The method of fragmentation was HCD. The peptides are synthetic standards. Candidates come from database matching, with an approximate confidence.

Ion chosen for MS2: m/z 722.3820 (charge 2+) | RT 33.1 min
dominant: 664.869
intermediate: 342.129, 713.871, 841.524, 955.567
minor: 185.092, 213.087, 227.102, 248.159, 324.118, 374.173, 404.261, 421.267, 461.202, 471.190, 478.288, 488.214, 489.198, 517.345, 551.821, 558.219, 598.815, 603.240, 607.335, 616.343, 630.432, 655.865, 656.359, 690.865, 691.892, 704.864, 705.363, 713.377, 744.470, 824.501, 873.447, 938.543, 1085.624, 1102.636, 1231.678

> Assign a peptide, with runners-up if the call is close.
DPEFNPNLIRTK (99%)

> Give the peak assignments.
[(248.159, "y2"), (404.261, "y3"), (517.345, "y4"), (630.432, "y5"), (744.470, "y6"), (841.524, "y7"), (421.267, "y7(2+)"), (955.567, "y8"), (478.288, "y8(2+)"), (1102.636, "y9"), (551.821, "y9(2+)"), (1231.678, "y10"), (616.343, "y10(2+)"), (664.869, "y11(2+)"), (213.087, "b2"), (342.129, "b3"), (489.198, "b4"), (603.240, "b5"), (824.501, "y7-NH3"), (938.543, "y8-NH3"), (607.335, "y10-H2O(2+)"), (655.865, "y11-H2O(2+)"), (656.359, "y11-NH3(2+)"), (324.118, "b3-H2O"), (471.190, "b4-H2O"), (185.092, "a2"), (461.202, "a4"), (713.377, "precursor-H2O(2+)"), (713.871, "precursor-NH3(2+)"), (227.102, "internal PE"), (374.173, "internal PEF"), (488.214, "internal PEFN")]

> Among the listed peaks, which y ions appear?
y2, y3, y4, y5, y6, y7, y8, y9, y10 and y11.

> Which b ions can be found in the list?
b2, b3, b4 and b5.

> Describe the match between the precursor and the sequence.
Computed m/z 722.3832, giving -1.6 ppm error.

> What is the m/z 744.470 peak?
m/z 744.470 = y6; the last 6 residues (NLIRTK), charge 1+.